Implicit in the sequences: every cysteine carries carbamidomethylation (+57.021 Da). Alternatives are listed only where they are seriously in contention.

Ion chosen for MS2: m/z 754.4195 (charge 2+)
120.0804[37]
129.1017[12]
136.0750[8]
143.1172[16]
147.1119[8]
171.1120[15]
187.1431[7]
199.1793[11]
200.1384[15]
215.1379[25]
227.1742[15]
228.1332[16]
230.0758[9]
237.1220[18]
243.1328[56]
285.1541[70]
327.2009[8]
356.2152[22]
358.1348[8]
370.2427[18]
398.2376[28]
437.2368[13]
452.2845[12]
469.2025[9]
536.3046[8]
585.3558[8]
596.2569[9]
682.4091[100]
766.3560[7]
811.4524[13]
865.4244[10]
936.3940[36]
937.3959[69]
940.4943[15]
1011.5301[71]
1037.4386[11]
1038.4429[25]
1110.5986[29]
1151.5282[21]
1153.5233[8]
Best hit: GINLVAEEPPIEVK (prob. 99%)
Calculated mass: 1506.8294 Da
Error: -3.3 ppm
Matched intensity: 61%
Bonds covered: 9 of 13
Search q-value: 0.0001
From protein: NADH dehydrogenase [ubiquinone] iron-sulfur protein 6, mitochondrial (LOC116296604, A0A6P8I700)
Location: 65-78
Measured neutral mass: 1506.824 Da
Specificity: one end was not made by the enzyme
Order not shown by the fragments: G1-I2, P10-V13
Peak assignments: 147.1119 y1, 585.3558 y5, 682.4091 y6, 811.4524 y7, 940.4943 y8, 1011.5301 y9, 1110.5986 y10, 171.1120 b2, 285.1541 b3, 398.2376 b4, 129.1017 y1-H2O, 143.1172 a2, 370.2427 a4, 200.1384 IN-CO internal, 215.1379 IE-CO internal, 228.1332 IN internal, 243.1328 IE internal, 327.2009 NLV internal, 437.2368 EPPI internal, 536.3046 PPIEV internal

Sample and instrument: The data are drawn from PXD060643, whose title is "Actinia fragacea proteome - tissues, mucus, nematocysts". Sample organism: Actinia fragacea. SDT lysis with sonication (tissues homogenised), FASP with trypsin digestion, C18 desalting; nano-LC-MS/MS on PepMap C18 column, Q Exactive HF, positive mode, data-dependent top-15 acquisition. Recorded for this sample: extract: SDT buffer protein extract, trypsin digest. The enzyme used for digestion was trypsin. Acquired on Q Exactive HF with HCD.